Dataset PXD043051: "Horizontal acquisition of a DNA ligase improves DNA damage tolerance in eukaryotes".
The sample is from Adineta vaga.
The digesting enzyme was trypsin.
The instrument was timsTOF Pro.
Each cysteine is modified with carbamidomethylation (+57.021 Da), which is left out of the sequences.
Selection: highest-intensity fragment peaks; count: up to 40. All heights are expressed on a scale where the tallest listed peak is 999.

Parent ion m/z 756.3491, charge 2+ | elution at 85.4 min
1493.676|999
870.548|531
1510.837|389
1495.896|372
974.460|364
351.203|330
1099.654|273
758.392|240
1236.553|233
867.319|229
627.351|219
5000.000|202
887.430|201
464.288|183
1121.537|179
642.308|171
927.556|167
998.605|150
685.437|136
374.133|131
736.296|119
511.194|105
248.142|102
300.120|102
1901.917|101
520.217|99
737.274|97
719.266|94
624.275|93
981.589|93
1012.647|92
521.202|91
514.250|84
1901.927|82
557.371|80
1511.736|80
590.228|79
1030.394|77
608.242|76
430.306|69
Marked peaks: {"351.203": "y3 +FGK", "464.288": "y4 +I", "627.351": "y5 +Y", "758.392": "y6 +M", "887.430": "y7 +E", "974.460": "y8 +S", "1121.537": "y9 +F", "1236.553": "y10 +D", "374.133": "b3-NH3", "520.217": "b4-H2O", "521.202": "b4-NH3", "608.242": "b5-NH3", "736.296": "b6-H2O", "737.274": "b6-NH3", "1030.394": "b8-H2O", "248.142": "a2"}
What it could be:
1) QFDFSEMYIFGK, probability 0.99
Modified residues: none
Molecular formula: C72H98N14O20S
Monoisotopic mass: 1510.6803 Da
Explained intensity: 36%
Cleavages seen: 8 of 11
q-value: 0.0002
Measured neutral mass: 1510.684 Da
Residues the ladder does not order: Q1-F2, F10-K12
Likely co-fragmented peptide: DPSLTQPVIMGLLK, charge 2, m/z 756.43; its peaks: b3 300.120, y4 430.306, b5 514.250, b6 642.308, y8 870.548, y9 998.605, y10 1099.654